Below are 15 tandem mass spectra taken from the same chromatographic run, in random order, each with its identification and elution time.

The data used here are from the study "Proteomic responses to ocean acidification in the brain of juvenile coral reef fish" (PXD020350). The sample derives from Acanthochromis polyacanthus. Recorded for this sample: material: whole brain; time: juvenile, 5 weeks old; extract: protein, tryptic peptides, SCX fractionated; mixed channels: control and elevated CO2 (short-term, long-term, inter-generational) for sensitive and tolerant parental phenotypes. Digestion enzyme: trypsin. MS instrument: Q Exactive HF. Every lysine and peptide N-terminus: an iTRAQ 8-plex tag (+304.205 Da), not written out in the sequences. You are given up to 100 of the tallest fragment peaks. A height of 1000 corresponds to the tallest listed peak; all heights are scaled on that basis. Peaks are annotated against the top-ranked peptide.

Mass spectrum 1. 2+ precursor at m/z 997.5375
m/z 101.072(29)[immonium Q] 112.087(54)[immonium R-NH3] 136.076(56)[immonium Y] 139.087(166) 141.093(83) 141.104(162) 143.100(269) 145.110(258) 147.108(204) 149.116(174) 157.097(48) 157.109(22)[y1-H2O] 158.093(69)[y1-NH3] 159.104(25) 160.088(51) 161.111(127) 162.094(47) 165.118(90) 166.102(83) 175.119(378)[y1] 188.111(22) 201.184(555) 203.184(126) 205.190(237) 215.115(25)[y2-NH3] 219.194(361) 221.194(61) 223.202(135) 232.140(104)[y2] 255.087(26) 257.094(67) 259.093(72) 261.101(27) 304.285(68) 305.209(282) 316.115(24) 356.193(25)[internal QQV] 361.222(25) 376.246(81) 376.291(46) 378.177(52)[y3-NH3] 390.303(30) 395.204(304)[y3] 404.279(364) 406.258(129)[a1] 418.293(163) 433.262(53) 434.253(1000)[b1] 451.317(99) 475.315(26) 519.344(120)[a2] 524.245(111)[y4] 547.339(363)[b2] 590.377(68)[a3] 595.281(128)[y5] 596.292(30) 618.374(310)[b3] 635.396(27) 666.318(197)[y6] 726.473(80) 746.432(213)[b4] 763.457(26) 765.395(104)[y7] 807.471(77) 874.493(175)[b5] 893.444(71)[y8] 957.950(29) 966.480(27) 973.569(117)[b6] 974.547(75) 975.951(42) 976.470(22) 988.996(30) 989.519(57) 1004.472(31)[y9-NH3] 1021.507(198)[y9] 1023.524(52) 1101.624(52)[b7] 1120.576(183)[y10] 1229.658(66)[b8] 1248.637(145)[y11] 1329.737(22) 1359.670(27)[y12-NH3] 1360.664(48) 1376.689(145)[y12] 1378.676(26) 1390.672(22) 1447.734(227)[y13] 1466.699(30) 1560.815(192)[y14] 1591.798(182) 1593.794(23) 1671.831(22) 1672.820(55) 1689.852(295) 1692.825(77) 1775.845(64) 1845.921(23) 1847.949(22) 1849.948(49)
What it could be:
- ELAQQVQQVAAEYGR (prob. 99%)
Recorded at 32.1 min

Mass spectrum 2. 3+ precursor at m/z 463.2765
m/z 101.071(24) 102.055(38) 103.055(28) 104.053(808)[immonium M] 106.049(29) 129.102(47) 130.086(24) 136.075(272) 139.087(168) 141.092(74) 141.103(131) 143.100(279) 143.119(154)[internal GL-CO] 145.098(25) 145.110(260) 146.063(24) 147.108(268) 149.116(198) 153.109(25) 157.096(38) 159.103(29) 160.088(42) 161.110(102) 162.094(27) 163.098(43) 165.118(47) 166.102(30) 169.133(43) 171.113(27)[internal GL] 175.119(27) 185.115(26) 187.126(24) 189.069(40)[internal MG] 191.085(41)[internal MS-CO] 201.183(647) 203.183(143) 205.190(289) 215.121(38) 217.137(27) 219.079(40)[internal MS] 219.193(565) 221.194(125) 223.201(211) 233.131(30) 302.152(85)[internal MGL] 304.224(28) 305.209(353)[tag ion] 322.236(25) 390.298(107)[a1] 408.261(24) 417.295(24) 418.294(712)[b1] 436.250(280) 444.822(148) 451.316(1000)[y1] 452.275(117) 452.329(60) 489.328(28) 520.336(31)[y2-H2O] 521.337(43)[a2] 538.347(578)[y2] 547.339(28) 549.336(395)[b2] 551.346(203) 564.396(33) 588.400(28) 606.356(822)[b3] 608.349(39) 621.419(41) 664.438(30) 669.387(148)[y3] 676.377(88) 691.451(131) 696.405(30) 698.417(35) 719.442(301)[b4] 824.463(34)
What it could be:
- IMGLMSK (prob. 90%)
Recorded at 28.7 min

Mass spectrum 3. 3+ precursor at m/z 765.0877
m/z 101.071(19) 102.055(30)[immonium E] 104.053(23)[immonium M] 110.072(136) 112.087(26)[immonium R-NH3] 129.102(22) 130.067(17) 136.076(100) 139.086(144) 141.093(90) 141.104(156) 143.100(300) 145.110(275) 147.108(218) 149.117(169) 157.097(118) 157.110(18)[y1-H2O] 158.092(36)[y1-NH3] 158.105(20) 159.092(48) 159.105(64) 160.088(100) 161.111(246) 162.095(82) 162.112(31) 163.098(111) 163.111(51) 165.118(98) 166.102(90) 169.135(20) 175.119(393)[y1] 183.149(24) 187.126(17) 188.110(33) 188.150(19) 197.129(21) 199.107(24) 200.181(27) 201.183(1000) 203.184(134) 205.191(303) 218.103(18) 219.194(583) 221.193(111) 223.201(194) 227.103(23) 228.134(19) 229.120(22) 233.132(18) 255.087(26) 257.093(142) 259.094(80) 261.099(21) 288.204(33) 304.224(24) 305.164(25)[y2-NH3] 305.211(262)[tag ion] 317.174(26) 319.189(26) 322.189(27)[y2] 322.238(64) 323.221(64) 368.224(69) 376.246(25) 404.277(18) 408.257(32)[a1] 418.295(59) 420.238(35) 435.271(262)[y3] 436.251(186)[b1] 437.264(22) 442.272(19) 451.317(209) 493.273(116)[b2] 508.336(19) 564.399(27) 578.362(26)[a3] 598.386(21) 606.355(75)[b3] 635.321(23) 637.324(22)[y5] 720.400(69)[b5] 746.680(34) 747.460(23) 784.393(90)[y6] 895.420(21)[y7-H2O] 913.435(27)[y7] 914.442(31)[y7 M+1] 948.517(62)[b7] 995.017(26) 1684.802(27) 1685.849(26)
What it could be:
- MGIGGLDKEFSDIFR (prob. 99%)
Recorded at 35.4 min

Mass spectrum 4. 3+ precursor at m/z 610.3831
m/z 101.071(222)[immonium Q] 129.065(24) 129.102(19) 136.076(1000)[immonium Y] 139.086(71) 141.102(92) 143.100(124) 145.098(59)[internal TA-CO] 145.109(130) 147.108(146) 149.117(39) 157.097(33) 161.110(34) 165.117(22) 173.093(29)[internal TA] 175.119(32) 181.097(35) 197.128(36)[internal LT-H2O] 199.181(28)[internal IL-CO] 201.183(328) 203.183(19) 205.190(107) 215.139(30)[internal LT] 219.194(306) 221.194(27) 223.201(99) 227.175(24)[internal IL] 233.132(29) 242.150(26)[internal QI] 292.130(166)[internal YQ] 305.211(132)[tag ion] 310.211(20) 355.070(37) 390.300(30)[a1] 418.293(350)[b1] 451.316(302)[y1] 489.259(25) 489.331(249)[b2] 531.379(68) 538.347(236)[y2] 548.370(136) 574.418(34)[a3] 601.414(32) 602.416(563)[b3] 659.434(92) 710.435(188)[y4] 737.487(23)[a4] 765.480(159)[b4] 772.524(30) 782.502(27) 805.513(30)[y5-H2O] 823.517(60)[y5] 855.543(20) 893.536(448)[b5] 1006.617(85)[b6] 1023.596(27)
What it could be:
- LALYQILTASK (prob. 99%)
Recorded at 37.5 min

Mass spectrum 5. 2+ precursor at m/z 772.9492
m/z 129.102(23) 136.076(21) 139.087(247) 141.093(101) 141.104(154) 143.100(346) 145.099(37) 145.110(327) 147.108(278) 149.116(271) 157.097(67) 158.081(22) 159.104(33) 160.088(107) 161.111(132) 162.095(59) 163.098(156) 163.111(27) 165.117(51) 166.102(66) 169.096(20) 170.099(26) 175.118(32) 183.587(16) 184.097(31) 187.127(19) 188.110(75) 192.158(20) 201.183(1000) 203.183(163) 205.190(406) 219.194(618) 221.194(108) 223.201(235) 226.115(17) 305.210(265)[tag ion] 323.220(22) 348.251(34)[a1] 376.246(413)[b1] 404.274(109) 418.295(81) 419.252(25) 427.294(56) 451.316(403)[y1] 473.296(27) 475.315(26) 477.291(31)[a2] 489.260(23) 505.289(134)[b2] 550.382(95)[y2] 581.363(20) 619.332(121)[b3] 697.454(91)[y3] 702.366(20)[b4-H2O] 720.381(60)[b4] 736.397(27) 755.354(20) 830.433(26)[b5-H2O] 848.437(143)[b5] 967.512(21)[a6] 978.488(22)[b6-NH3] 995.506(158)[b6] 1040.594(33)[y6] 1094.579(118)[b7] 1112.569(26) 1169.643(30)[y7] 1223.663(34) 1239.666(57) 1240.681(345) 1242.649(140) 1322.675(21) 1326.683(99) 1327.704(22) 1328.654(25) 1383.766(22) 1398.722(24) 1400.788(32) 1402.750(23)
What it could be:
- AENTQFVK (prob. 99%)
Recorded at 16.0 min

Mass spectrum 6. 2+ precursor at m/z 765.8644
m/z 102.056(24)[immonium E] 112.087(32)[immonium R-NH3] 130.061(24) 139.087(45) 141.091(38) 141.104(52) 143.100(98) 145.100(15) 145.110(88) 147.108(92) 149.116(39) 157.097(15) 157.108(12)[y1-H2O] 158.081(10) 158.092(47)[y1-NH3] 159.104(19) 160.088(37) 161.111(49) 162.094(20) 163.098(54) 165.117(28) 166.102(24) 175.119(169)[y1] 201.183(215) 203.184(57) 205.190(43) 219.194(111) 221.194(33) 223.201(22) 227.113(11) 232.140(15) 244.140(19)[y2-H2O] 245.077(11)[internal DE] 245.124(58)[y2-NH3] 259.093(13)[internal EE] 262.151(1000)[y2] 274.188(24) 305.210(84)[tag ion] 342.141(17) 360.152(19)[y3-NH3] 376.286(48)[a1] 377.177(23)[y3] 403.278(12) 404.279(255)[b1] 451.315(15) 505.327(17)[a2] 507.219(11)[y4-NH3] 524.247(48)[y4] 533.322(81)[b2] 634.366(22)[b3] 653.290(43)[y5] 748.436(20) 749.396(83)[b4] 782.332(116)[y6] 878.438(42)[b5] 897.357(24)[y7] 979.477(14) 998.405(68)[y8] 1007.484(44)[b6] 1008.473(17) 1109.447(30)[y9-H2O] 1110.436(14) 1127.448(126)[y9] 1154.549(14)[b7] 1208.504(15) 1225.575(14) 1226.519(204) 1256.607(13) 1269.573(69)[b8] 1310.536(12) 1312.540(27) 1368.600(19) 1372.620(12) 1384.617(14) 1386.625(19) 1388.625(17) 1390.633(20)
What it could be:
- VETDEEFDSR (prob. 99%)
Recorded at 17.2 min

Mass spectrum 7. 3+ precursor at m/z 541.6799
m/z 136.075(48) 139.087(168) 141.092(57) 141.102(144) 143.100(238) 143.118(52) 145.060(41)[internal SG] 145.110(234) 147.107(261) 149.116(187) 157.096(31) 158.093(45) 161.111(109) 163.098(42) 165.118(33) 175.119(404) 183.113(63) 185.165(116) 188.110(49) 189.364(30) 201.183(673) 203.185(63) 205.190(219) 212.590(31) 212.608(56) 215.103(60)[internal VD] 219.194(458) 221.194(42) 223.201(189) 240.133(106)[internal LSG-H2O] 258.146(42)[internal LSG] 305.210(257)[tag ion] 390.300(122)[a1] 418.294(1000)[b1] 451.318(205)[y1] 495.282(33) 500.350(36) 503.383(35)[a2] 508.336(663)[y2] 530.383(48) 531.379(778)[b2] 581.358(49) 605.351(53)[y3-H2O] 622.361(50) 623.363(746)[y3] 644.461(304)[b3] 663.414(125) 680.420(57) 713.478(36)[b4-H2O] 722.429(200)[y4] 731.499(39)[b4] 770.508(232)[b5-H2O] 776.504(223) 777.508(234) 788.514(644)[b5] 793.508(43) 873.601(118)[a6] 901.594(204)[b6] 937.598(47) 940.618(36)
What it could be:
- LILSGLVDGK (prob. 99%)
Recorded at 32.6 min

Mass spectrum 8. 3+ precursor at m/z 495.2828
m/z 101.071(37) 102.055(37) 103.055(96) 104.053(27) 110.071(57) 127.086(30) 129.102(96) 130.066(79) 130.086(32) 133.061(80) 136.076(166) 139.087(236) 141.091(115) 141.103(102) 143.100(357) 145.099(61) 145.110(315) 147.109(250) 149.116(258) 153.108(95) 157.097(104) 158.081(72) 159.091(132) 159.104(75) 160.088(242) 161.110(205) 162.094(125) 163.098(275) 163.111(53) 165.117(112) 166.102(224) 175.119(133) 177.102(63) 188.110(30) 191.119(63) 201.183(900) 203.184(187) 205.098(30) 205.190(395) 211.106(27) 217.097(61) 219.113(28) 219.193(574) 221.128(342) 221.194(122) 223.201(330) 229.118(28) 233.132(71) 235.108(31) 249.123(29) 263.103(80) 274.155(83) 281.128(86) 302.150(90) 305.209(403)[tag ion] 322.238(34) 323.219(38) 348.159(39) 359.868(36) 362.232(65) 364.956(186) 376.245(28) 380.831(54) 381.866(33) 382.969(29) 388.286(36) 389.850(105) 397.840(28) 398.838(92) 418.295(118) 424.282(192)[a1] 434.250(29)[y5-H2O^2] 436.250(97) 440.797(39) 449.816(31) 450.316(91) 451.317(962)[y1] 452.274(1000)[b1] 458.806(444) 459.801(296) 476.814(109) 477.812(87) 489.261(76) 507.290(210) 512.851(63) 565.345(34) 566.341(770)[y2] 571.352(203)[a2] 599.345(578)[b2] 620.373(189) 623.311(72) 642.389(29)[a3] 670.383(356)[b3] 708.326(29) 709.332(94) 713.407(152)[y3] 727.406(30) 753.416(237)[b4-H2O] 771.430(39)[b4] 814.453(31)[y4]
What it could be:
- FFATFDK (prob. 99%)
Recorded at 31.2 min

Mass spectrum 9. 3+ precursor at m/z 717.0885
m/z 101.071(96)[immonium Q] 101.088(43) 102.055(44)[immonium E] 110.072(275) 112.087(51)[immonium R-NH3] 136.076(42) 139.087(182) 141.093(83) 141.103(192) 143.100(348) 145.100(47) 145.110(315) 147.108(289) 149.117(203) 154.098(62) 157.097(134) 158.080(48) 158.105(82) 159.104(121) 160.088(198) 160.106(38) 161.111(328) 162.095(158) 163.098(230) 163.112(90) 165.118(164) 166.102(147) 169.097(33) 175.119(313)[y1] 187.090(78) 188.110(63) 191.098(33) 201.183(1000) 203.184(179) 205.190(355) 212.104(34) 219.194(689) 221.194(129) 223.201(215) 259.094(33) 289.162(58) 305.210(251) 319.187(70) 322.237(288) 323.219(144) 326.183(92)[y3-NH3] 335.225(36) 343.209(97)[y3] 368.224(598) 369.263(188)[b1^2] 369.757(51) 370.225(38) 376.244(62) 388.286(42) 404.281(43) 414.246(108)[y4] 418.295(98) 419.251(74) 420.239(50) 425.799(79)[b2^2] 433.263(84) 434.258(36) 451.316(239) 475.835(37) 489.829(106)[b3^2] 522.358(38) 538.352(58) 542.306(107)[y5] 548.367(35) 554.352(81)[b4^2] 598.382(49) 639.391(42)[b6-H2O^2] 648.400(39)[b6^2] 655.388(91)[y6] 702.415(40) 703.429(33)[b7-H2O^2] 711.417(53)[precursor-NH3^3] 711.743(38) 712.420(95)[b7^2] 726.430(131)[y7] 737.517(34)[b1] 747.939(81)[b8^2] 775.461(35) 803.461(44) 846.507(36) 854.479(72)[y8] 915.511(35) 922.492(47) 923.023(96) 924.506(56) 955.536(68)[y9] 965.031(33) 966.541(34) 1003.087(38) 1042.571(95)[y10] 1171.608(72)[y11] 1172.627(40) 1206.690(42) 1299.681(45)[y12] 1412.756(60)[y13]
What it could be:
- KLQESTQALQAPAR (prob. 99%)
Recorded at 18.1 min

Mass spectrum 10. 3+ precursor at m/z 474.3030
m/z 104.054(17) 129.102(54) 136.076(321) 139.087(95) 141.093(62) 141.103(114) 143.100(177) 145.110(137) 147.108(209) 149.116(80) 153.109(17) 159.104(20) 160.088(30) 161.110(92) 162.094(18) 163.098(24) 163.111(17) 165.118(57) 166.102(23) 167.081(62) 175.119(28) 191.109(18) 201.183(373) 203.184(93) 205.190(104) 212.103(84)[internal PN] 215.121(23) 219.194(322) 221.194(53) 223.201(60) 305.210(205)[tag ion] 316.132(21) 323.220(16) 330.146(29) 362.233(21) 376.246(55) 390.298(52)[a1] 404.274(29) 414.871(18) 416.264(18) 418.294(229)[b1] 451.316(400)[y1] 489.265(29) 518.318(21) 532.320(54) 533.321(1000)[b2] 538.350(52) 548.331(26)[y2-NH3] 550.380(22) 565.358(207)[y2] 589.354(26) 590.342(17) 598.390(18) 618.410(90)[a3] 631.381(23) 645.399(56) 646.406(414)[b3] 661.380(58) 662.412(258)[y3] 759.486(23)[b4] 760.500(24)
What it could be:
- IDIIPNK (prob. 99%)
Recorded at 25.3 min

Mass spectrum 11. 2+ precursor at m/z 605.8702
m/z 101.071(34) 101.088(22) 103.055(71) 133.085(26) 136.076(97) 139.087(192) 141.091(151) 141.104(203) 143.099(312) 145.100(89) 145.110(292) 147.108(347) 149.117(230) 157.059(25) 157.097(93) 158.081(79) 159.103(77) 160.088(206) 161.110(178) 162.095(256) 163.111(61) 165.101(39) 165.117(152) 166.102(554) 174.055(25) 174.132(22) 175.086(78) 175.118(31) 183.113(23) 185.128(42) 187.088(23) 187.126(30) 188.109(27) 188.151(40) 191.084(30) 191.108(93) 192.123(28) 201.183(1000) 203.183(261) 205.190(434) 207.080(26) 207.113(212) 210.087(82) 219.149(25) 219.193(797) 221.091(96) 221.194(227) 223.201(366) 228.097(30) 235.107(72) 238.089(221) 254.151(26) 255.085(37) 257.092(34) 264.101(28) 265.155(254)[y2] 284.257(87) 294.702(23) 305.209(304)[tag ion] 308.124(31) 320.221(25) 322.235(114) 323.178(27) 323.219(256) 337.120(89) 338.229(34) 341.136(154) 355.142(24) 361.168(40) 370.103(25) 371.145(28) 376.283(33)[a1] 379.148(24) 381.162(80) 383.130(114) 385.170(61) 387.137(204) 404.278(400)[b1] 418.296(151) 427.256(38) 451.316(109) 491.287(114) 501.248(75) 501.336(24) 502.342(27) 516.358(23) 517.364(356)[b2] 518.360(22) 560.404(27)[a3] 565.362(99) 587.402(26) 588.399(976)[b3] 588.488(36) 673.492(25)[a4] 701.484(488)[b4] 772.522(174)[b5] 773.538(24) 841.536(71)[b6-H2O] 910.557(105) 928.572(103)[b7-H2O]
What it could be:
- VLAIASSFV (prob. 99%)
Recorded at 46.0 min

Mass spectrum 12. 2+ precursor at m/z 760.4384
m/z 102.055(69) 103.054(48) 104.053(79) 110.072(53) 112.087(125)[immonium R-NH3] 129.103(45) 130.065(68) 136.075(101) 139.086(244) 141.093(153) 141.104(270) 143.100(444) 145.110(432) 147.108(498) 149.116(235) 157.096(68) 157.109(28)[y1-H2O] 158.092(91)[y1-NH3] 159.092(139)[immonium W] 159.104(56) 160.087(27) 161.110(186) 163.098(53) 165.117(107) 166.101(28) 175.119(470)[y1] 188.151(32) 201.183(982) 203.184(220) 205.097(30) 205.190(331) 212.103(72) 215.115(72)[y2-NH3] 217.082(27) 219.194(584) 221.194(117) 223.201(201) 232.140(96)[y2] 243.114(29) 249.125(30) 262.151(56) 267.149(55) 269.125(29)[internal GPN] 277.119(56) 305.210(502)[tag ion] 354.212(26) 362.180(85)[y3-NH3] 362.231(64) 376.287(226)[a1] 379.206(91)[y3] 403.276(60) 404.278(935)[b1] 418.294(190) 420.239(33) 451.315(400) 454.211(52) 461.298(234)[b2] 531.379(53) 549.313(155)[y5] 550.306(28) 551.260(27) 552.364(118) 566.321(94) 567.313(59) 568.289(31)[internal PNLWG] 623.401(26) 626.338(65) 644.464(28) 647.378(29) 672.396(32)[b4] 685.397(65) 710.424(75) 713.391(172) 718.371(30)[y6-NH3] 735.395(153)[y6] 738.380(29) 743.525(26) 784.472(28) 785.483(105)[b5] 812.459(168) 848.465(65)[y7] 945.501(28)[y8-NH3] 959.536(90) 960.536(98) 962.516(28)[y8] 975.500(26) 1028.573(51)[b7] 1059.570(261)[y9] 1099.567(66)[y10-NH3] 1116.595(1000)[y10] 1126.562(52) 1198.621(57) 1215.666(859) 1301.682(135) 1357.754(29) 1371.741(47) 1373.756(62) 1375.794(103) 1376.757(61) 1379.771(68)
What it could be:
- VGPNLWGLFGR (prob. 99%)
Probably mixed in: GFGFVFFEDTDSATK (3+), giving y1 451.315, y2 552.364, b3 566.321, y3 623.401, b4 713.391, b5 812.459
Recorded at 37.7 min

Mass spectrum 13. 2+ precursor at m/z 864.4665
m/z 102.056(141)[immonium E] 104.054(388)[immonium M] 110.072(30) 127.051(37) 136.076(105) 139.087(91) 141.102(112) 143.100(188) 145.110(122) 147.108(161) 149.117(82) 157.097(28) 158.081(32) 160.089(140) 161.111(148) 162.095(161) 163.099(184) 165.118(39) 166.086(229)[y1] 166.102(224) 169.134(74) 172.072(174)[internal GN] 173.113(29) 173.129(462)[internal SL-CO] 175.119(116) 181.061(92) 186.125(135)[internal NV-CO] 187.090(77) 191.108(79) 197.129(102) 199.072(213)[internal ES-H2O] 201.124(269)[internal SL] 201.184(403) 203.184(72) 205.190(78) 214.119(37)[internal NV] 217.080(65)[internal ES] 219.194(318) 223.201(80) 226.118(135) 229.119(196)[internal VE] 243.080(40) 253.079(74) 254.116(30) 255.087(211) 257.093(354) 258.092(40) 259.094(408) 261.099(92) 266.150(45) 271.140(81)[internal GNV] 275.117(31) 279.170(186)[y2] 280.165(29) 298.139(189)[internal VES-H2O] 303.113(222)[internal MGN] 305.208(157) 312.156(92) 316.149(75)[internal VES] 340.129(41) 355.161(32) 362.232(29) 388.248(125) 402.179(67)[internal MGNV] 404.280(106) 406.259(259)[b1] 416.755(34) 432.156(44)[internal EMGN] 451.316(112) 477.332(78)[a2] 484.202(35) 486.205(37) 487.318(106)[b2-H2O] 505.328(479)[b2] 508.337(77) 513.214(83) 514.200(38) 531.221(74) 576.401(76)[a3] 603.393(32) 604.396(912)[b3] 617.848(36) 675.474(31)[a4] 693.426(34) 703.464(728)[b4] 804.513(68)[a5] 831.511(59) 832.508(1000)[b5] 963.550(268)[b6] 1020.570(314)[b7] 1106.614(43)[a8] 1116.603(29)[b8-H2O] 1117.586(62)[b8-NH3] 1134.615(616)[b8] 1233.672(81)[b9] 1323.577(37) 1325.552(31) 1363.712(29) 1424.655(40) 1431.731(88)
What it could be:
- TVVVEMGNVESLF (prob. 99%)
Recorded at 44.4 min

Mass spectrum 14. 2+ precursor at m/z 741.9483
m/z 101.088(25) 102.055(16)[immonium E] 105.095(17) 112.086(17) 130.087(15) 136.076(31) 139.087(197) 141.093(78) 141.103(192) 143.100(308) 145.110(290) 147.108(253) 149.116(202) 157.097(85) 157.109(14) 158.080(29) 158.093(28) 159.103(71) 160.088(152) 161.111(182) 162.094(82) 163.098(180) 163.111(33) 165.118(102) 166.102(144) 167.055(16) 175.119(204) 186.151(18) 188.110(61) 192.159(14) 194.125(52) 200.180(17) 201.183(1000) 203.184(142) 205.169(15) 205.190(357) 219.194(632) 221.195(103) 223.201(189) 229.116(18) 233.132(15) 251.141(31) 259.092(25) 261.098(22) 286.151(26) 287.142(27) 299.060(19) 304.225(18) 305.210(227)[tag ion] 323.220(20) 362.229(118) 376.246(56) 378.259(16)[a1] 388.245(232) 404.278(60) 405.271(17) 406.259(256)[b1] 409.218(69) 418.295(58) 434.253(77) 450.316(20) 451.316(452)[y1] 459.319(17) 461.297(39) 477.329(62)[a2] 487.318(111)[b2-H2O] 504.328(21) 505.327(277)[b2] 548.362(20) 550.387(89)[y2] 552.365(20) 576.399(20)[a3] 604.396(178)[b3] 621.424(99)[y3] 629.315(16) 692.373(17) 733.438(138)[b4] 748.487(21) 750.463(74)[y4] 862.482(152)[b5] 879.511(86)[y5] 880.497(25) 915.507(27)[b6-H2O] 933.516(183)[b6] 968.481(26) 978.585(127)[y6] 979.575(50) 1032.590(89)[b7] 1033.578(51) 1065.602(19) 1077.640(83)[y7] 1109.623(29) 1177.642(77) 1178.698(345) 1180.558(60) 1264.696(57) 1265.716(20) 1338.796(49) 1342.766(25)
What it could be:
- TVVEEAVK (prob. 99%)
Recorded at 18.3 min

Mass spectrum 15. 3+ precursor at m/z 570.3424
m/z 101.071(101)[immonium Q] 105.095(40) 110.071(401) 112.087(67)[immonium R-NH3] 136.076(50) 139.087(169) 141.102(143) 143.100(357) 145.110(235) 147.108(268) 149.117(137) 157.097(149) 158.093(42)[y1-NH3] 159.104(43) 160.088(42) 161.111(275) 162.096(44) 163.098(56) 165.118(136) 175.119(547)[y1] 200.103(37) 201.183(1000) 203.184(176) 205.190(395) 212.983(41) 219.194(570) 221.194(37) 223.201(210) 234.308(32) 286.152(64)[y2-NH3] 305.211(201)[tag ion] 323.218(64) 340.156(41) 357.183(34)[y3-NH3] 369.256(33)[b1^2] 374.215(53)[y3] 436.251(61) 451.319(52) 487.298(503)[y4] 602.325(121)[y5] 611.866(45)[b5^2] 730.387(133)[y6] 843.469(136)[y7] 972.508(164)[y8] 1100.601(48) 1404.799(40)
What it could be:
- KELQDIAQR (prob. 99%)
Recorded at 15.4 min